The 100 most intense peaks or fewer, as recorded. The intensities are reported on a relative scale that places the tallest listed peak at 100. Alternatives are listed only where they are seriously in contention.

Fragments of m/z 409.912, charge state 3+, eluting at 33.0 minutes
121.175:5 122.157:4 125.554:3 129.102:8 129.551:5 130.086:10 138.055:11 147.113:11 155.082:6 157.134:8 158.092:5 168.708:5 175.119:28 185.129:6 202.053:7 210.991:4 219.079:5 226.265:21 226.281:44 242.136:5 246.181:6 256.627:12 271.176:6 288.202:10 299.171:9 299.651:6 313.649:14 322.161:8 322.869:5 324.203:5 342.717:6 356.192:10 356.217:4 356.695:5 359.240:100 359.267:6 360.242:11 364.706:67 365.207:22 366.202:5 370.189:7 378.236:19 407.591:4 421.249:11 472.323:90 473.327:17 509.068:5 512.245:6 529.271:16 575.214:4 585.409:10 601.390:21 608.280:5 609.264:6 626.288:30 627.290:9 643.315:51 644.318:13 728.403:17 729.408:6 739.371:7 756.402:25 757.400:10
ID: KREDNIIALR (99%)
Mods: none; Chemical formula: C52H94N18O16; Theoretical neutral mass: 1226.7095 Da; Matched intensity: 58%; Bonds covered: 6 of 9; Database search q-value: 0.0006; Protein: Importin subunit alpha (CHLRE_04g215850v5, A8J9Q1); Position in protein: 24-33; Observed mass: 1226.714 Da
What each peak is: 157.13 internal-IA-CO, 158.09 y1-NH3+, 175.12 y1+, 185.13 internal-IA, 256.63 b4-NH3++, 271.18 y2-NH3+, 288.20 y2+, 313.65 b5-NH3++, 322.16 b5++, 359.24 y3+, 360.24 y3+ isotope, 370.19 b6-NH3++, 472.32 y4+, 473.33 y4+ isotope, 512.25 b4-NH3+, 529.27 b4+, 585.41 y5+, 626.29 b5-NH3+, 627.29 b5-NH3+ isotope, 643.32 b5+, 644.32 b5+ isotope, 728.40 a6+, 729.41 a6+ isotope, 739.37 b6-NH3+, 756.40 b6+, 757.40 b6+ isotope

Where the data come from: The study covers Synechocystis sp. PCC 6803 and Chlamydomonas reinhardtii. Recorded for this sample: extract: co-immunoprecipitation eluate, in-gel trypsin digest. Protein digestion was performed with trypsin. These are HCD spectra.